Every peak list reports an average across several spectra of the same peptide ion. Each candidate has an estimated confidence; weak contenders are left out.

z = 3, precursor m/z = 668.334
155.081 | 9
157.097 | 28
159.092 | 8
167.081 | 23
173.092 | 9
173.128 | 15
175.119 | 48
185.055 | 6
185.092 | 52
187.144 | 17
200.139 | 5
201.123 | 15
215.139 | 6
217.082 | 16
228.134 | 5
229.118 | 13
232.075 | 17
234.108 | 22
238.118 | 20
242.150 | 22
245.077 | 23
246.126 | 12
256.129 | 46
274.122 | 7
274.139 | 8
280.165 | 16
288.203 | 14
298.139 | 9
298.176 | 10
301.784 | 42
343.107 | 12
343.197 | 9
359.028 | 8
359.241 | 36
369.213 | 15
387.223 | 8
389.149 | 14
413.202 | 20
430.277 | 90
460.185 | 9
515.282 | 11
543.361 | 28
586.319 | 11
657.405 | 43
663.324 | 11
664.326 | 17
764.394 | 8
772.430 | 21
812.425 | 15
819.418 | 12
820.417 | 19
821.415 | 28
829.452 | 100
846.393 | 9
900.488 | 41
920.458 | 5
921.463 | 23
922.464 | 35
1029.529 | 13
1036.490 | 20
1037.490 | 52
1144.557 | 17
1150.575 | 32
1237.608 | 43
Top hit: ATTLQAC[+57.0215]LDEAGDNLAALR [confident]
Modified residues: carbamidomethylation on C7; Chemical formula: C82H139N25O31S; Bond coverage: 16 of 18; Protein: Replication restart protein PriC (priC, P23862); Organism: Escherichia coli; Residues the ladder does not order: A1-T2, C7-L8
What each peak is: y1 175.119, y2 288.203, y3 359.241, y4 430.277, y5 543.361, y6 657.405, y7 772.430, y8 829.452, y9 900.488, y10 1029.529, y11 1144.557, b2 173.092, b3 274.139, b4 387.223, b5 515.282, b6 586.319, y8-NH3 812.425, b2-H2O 155.081, b3-H2O 256.129, b4-H2O 369.213, int TL-CO 187.144, int NL-CO 200.139, int LD-CO 201.123, int TL 215.139, int DE-CO 217.082, int NL 228.134, int LD 229.118, int AC[+57.0215] 232.075, int LQ 242.150, int DE 245.077, int C[+57.0215]L-CO 246.126, int C[+57.0215]L 274.122, int TLQ 343.197, int C[+57.0215]LD 389.149, int AC[+57.0215]LD 460.185

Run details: The material is from Escherichia coli. Fragmentation method: HCD.